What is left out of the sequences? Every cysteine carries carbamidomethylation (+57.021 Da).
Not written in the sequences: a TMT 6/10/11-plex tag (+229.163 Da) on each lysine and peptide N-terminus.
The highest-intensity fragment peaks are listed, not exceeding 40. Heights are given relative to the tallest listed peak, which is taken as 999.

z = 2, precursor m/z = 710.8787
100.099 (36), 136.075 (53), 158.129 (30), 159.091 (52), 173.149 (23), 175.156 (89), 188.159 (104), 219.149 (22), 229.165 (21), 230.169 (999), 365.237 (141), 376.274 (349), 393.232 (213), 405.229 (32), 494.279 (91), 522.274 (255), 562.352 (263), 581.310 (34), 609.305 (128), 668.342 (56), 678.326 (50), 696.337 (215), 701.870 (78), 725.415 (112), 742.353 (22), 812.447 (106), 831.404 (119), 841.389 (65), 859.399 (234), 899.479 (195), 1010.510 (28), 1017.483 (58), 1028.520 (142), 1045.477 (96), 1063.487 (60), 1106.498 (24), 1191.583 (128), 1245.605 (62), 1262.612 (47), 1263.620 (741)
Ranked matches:
- YESSYWK (high, 99%)
Modifications: only the fixed ones
Theoretical neutral mass: 1419.7440 Da
Precursor error: -0.8 ppm
From protein: Fibrinogen C-terminal domain-containing protein (NEMVEDRAFT_v1g248548, A7T1U4)
Location: 435-441
Organism: Nematostella vectensis
Observed mass: 1419.743 Da
Order not fixed by the main ion series: none
Fragment assignments: 136.08 -> immonium Y; 159.09 -> immonium W; 230.17 -> tag ion; 365.24 -> a1+; 376.27 -> y1+; 393.23 -> b1+; 494.28 -> a2+; 522.27 -> b2+; 562.35 -> y2+; 581.31 -> a3+; 609.31 -> b3+; 668.34 -> a4+; 678.33 -> b4-H2O+; 696.34 -> b4+; 701.87 -> p-H2O++; 725.42 -> y3+; 812.45 -> y4+; 831.40 -> a5+; 841.39 -> b5-H2O+; 859.40 -> b5+; 899.48 -> y5+; 1010.51 -> y6-H2O+; 1017.48 -> a6+; 1028.52 -> y6+; 1045.48 -> b6+

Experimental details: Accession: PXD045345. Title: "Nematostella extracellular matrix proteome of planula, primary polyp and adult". Derived from Nematostella vectensis. The sample: material: decellularized mesoglea (extracellular matrix). Digestion enzyme: trypsin. Acquisition was done on Q Exactive.